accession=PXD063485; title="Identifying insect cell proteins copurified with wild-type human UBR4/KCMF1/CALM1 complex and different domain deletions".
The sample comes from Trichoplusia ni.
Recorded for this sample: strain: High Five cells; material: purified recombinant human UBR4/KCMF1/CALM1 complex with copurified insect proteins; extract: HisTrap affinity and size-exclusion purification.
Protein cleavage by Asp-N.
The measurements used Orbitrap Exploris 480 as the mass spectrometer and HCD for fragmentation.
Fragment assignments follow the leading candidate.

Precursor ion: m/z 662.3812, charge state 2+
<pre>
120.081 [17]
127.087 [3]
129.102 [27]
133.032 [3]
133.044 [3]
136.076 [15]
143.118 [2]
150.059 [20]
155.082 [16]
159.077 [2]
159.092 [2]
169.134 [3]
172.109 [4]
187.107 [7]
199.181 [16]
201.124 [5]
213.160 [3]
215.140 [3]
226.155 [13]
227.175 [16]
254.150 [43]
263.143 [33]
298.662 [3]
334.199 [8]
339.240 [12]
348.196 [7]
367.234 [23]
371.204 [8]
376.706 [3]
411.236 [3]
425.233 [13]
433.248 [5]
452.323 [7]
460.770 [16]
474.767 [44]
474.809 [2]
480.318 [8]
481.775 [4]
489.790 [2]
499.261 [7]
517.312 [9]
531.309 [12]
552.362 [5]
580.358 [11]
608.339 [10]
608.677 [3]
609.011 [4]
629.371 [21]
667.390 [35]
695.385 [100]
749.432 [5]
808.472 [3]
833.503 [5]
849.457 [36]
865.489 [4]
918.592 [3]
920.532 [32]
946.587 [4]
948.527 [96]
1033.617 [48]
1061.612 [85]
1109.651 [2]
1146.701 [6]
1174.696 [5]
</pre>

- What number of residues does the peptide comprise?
  12 residues in total.

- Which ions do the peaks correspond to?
  150.059: y1
263.143: y2
629.371: y6
1109.651: y10
371.204: b3
499.261: b4
695.385: b6
348.196: b6(2+)
849.457: b8
425.233: b8(2+)
948.527: b9
474.767: b9(2+)
1061.612: b10
531.309: b10(2+)
1174.696: b11
187.107: a2
667.390: a6
920.532: a9
1033.617: a10
1146.701: a11
127.087: internal-PG-CO
155.082: internal-PG
199.181: internal-LL-CO
213.160: internal-VL
227.175: internal-LL
254.150: internal-VPG
367.234: internal-PGVL
480.318: internal-PGVLL

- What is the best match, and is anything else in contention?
  DVRQPVPGVLLM
Reliability: 90%
Close rivals: nothing close

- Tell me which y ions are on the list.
  y1, y2, y6 and y10.